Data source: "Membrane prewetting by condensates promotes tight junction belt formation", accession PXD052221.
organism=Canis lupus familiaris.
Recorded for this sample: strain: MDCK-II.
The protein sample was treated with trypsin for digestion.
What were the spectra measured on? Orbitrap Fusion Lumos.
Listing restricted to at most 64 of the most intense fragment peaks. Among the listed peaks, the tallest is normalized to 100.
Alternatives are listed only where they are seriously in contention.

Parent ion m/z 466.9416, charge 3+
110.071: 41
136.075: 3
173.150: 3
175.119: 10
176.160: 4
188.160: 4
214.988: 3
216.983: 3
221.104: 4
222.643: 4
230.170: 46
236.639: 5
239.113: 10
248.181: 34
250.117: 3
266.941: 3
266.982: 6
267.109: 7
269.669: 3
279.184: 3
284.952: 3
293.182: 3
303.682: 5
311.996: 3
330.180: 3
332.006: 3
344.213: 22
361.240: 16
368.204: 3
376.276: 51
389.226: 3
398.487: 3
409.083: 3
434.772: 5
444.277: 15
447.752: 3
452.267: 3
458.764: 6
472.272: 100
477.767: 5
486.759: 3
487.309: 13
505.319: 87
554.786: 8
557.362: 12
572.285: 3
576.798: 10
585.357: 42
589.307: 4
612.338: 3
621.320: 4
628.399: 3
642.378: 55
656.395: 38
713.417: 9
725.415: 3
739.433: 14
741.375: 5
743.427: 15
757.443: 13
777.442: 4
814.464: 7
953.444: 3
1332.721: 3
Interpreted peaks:
mz,ion
376.28,y1
505.32,y2
642.38,y3
743.43,y4
814.46,y5
344.21,b1
472.27,b2
585.36,b3
656.40,b4
757.44,b5
447.75,b6²⁺
487.31,y2-H2O
725.42,y4-H2O
739.43,b5-H2O
444.28,a2
557.36,a3
628.40,a4
221.10,int TH-H2O
239.11,int TH
267.11,int HE
110.07,H immonium
230.17,cleaved tag
Interpretation: [+229.1629]-NQIATHEK[+229.1629]
Estimated probability: 0.99
Modified residues: a TMT 6/10/11-plex tag on the N-terminus and a TMT 6/10/11-plex tag on K8
Theoretical neutral mass: 1397.8033 Da
Error: -0.2 ppm
Cleavages seen: 7 of 7
Measured neutral mass: 1397.803 Da
Order taken from the database: none